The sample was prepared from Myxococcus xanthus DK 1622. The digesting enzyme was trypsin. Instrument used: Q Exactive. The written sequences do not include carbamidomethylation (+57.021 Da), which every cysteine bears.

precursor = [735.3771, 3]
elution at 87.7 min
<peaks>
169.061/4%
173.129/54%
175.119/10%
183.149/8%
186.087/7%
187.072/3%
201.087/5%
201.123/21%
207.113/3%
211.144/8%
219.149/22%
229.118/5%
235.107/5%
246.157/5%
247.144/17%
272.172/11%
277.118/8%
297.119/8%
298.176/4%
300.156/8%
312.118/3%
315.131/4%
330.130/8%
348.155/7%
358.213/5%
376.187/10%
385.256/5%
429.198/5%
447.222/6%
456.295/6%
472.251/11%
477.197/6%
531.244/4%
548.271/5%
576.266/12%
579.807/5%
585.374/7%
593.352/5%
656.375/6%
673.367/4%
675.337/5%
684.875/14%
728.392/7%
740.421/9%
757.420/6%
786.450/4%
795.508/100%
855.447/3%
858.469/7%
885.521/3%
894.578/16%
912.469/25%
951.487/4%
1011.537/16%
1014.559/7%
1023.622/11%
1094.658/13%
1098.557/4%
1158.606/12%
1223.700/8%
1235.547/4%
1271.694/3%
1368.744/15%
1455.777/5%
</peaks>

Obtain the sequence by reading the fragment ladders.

Precursor (3+) at m/z 735.3771: neutral mass 2203.109 Da.

y ladder from the C-terminus, baseline water + proton = 19.018:
y1 175.119: +156.101 = R
y2 272.172: +97.053 = P
y3 385.256: +113.084 = L/I
y4 456.295: +71.039 = A
y5 593.352: +137.057 = H
y6 740.421: +147.069 = F
y7 855.447: +115.026 = D
y8 912.469: +57.022 = G
y9 1011.537: +99.068 = V
y10 1158.606: +147.069 = F
y11 1271.694: +113.088 = L/I
y12 1368.744: +97.050 = P
y13 1455.777: +87.033 = S
Step from the last y ion to MH+: 748.34 = a gap, left open

These singly charged ions give only part of the sequence: [748.34 Da]SPLFVGDFHALPR. Each L may be isoleucine.

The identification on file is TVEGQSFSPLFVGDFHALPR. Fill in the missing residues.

The gap of 748.34 is TVEGQSF, calculated 748.339.
Its calculated mass is 2203.106 Da, and the precursor gives 2203.109.

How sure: 99%
Assigned peaks: 175.12 y1, 272.17 y2, 385.26 y3, 456.30 y4, 593.35 y5, 740.42 y6, 855.45 y7, 912.47 y8, 1011.54 y9, 1158.61 y10, 579.81 y10 2+, 1271.69 y11, 1368.74 y12, 684.88 y12 2+, 1455.78 y13, 728.39 y13 2+, 201.12 b2, 173.13 a2, 297.12 internal EGQ-H2O, 298.18 internal SPL, 315.13 internal EGQ, 358.21 internal PLF
Another precursor seems to contribute: VFEAEVPLPTVLR, 2+, precursor 735.42. Ions: 247.14 b2, 376.19 b3, 447.22 b4, 576.27 b5, 585.37 y5, 675.34 b6, 795.51 y7, 894.58 y8, 1023.62 y9, 1094.66 y10, 1223.70 y11